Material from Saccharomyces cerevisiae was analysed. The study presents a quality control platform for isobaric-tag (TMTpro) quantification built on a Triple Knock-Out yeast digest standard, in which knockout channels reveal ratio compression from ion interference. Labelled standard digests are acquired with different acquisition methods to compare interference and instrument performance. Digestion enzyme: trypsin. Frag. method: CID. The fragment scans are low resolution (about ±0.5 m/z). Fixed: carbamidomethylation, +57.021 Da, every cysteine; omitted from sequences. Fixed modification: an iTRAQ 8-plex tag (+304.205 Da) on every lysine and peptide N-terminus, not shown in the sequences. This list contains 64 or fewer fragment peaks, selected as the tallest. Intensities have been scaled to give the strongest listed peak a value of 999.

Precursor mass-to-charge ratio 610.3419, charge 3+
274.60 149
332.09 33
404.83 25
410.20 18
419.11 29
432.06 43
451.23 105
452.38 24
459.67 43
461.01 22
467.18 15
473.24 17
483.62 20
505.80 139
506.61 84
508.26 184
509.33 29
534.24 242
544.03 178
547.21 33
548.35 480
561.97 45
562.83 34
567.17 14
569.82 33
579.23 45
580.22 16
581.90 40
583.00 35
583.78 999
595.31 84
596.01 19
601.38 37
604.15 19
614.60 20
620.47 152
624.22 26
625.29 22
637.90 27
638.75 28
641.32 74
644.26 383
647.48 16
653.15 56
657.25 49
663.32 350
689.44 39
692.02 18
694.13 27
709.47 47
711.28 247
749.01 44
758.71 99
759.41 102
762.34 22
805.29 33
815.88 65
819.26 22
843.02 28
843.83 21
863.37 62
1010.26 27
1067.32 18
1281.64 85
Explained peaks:
y(1) +K	451.23
y(2) +P	548.35
y(2)^2+	274.60
y(3) +D	663.32
y(3)^2+	332.09
y(4) +V	762.34
y(6)^2+ +FG	483.62
b(5)	863.37
b(6)^2+ +F	505.80
b(7)^2+ +G	534.24
b(8)^2+ +V	583.78
b(9) +D	1281.64
b(9)^2+	641.32
y(1) isotope	452.38
Candidate: GVCEIFGVDPK
Match confidence: 99%
Alternatives: n/a
Precursor error: +1.3 ppm
Backbone bonds with an ion: 6 of 10
From protein: Serine palmitoyltransferase 2 (LCB2, P40970)
Position in protein: 345-355
Observed mass: 1828.004 Da
Order not shown by the fragments: G1-I5